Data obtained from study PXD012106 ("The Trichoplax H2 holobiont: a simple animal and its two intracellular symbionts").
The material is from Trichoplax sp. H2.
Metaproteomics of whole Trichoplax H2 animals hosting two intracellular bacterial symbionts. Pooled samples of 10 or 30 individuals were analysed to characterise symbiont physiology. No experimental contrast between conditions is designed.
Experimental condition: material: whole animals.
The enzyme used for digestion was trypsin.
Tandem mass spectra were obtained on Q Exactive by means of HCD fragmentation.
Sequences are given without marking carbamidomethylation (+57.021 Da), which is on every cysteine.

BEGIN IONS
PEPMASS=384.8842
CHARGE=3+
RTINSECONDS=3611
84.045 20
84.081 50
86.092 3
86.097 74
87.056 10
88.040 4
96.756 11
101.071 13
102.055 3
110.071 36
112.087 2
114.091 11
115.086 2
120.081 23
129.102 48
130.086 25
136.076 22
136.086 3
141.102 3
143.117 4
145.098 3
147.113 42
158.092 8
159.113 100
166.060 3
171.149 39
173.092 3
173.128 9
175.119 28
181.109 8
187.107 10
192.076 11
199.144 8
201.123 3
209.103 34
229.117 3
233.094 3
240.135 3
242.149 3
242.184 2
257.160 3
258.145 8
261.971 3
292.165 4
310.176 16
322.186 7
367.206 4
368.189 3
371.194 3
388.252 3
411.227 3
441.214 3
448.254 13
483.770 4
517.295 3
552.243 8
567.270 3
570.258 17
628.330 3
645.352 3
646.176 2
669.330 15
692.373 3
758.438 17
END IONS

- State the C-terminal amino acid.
  Lysine (K)

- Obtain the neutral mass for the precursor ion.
  It is 1151.631 Da, since (m/z − 1.00728) × 3 gives that value.

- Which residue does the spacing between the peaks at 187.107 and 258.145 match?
  The match is alanine (A): gap 71.038, residue mass 71.037.

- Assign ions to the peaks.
  * 147.113 = y(1)+ +K
* 388.252 = y(3)+ +LQ
* 517.295 = y(4)+ +E
* 645.352 = y(5)+ +Q
* 758.438 = y(6)+ +L
* 448.254 = y(7)++ +H
* 483.770 = y(8)++ +A
* 187.107 = b(2)+ +SV
* 258.145 = b(3)+ +A
* 129.102 = y(1)-H2O+
* 130.086 = y(1)-NH3+
* 257.160 = y(2)-H2O+
* 628.330 = y(5)-NH3+
* 240.135 = b(3)-H2O+
* 159.113 = a(2)+
* 181.109 = internal AH-CO
* 209.103 = internal AH
* 242.149 = internal LQ
* 322.186 = internal AHL
* 371.194 = internal LQE
* 84.045 = imm. E-H2O
* 84.081 = imm. K-NH3
* 86.097 = imm. L/I
* 101.071 = imm. Q
* 102.055 = imm. E
* 110.071 = imm. H

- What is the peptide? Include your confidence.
  SVAHLQELQK
Chance of being right: 99%
Alternative assignments: -

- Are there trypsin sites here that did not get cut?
  None were missed.

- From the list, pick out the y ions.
  y1, y3, y4, y5, y6, y7 and y8.

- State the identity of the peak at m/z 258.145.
  The signal at m/z 258.145 corresponds to b(3)+, namely the first 3 residues (SVA), charge 1+.

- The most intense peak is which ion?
  Peak at m/z 159.113, assigned a(2)+: the first 2 residues (SV), charge 1+, minus CO.